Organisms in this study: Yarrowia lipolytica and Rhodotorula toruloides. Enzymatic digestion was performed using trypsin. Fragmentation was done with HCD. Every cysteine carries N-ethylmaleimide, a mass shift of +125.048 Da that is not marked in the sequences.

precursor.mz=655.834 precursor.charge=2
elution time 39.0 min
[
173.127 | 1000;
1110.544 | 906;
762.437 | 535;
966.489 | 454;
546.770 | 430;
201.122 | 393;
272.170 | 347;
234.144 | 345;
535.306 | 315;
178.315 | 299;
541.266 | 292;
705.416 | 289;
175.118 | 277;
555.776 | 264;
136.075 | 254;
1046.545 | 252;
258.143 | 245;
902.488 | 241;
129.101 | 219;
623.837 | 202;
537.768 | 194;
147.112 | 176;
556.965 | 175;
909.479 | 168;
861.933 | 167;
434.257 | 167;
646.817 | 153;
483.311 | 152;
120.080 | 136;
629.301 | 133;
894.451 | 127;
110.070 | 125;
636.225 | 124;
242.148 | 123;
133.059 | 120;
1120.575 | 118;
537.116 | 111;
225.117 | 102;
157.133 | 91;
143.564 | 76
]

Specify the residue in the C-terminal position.
K, lysine.

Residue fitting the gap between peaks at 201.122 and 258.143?
Measured gap 57.021 versus residue mass 57.021: a match to glycine (G).

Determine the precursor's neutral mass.
Neutral mass: 1309.653 Da; formula: (m/z − 1.00728) × 2.

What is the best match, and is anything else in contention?
SLGSGM[Oxidation]GGITSISK (prob. 99%)

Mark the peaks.
y1+ (147.112), y2+ (234.144), y4+ (434.257), y5+ (535.306), y7+ (705.416), y8+ (762.437), y9+ (909.479), y10+ (966.489), y12+ (1110.544), y12++ (555.776), b2+ (201.122), b3+ (258.143), y1-H2O+ (129.101), y10-CH4SO+ (902.488), y12-CH4SO+ (1046.545), y12-H2O++ (546.770), a2+ (173.127), precursor-CH4SO++ (623.837), precursor-H2O++ (646.817)

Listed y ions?
y1, y2, y4, y5, y7, y8, y9, y10 and y12.

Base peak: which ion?
The signal at m/z 173.127 corresponds to a2+, namely the first 2 residues (SL), charge 1+, minus CO.